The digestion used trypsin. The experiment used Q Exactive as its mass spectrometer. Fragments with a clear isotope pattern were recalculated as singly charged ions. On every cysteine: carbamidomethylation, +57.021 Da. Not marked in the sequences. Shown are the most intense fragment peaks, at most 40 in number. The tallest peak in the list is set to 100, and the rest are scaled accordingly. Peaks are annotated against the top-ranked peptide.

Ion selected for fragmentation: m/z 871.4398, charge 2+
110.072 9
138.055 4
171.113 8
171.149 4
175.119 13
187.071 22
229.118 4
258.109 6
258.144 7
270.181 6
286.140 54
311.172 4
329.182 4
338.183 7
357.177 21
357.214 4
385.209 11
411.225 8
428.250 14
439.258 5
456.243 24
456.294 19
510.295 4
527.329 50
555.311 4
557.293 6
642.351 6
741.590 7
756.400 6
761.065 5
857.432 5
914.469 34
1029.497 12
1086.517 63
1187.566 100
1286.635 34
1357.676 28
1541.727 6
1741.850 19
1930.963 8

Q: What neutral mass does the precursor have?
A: That works out to 1740.865 Da: (m/z − 1.00728) × 2.

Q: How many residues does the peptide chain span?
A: It contains 18 residues.

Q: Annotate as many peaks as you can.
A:
mz,ion
175.119,y1
456.294,y4
527.329,y5
642.351,y6
756.400,y7
914.469,y9
1029.497,y10
1086.517,y11
1187.566,y12
1286.635,y13
1357.676,y14
187.071,b2
286.140,b3
385.209,b4
456.243,b5
555.311,b6
258.144,a3
357.214,a4
428.250,a5
171.113,int. VA
229.118,int. EV
270.181,int. VVA
329.182,int. AVTG

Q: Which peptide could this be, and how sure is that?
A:
  GEVVAVTGDGTNDAPALR | 99%

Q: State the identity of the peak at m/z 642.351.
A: The ion y6 accounts for m/z 642.351: the last 6 residues (DAPALR), charge 1+.

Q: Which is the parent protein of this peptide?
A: Calcium-transporting ATPase (Tb08.29O4.320, Q57VN6), residues 741 to 758; the same sequence is also encoded elsewhere (other genes: 2).